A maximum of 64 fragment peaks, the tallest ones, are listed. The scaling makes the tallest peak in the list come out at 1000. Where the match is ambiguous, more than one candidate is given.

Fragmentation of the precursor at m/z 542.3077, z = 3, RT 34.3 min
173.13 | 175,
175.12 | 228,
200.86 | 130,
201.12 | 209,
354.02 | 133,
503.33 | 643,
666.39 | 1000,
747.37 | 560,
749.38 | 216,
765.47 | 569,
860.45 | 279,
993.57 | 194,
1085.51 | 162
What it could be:
* KTVTAMDIVYSLKR: highly likely
PTMs: none | Mass error: -0.3 ppm | Share of listed intensity explained: 86% | Bond coverage: 6 of 13 | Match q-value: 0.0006 | Measured neutral mass: 1623.901 Da
Explained peaks:
173.13 | 175 internal-TV-CO,
175.12 | 228 y(1)+,
200.86 | 130 none,
201.12 | 209 internal-TV,
354.02 | 133 none,
503.33 | 643 y(4)+,
666.39 | 1000 y(5)+,
747.37 | 560 b(7)+,
749.38 | 216 none,
765.47 | 569 y(6)+,
860.45 | 279 b(8)+,
993.57 | 194 y(8)+,
1085.51 | 162 none

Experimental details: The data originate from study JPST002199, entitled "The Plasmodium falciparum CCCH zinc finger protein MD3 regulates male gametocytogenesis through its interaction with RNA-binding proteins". Sample details: organism: Plasmodium falciparum. Digest: trypsin. For these spectra the fragmentation method was HCD.